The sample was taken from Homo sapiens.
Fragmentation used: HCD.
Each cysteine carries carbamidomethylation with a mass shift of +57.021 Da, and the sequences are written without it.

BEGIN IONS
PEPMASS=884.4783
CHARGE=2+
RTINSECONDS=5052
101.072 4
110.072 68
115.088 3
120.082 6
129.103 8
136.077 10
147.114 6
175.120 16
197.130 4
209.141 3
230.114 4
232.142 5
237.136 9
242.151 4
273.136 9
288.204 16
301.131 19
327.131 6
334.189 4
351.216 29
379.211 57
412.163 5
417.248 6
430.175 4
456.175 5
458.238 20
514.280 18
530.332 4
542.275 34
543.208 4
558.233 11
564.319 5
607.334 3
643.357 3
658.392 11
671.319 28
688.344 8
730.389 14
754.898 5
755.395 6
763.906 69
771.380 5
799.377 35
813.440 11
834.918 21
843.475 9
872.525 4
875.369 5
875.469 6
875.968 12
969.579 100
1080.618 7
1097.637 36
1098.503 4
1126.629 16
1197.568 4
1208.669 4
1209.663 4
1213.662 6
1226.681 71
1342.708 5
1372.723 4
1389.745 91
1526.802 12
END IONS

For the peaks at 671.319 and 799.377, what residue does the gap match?
Gap of 128.058 observed, consistent with residue mass 128.059 for glutamine (Q).

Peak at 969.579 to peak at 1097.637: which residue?
A gap of 128.058 fits glutamine (Q), residue mass 128.059.

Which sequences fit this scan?
1) AAVHYEQPTIQIELR (prob. 99%)

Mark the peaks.
| m/z | ion |
|---|---|
| 101.072 | imm Q |
| 110.072 | imm H |
| 115.088 | a_2 |
| 136.077 | imm Y |
| 175.120 | y_1 |
| 209.141 | internal VH-CO |
| 237.136 | internal VH |
| 242.151 | b_3 |
| 273.136 | internal HY-CO |
| 288.204 | y_2 |
| 301.131 | internal HY |
| 351.216 | a_4 |
| 379.211 | b_4 |
| 412.163 | internal HYE-H2O |
| 417.248 | y_3 |
| 430.175 | internal HYE |
| 514.280 | a_5 |
| 530.332 | y_4 |
| 542.275 | b_5 |
| 558.233 | internal HYEQ |
| 658.392 | y_5 |
| 671.319 | b_6 |
| 754.898 | y_12-H2O^2 |
| 755.395 | y_12-NH3^2 |
| 763.906 | y_12^2 |
| 771.380 | a_7 |
| 799.377 | b_7 |
| 813.440 | y_13^2 |
| 872.525 | y_7 |
| 875.469 | prec-H2O^2 |
| 875.968 | prec-NH3^2 |
| 969.579 | y_8 |
| 1080.618 | y_9-NH3 |
| 1097.637 | y_9 |
| 1208.669 | y_10-H2O |
| 1209.663 | y_10-NH3 |
| 1226.681 | y_10 |
| 1372.723 | y_11-NH3 |
| 1389.745 | y_11 |
| 1526.802 | y_12 |

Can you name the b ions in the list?
b3, b4, b5, b6 and b7.

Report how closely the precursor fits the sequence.
The calculated m/z comes out at 884.4730, for an error of +5.9 ppm.

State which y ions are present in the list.
y1, y2, y3, y4, y5, y7, y8, y9, y10, y11, y12 and y13.

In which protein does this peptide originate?
Tumor-associated calcium signal transducer 2 (TACSTD2, P09758), residues 192 to 206.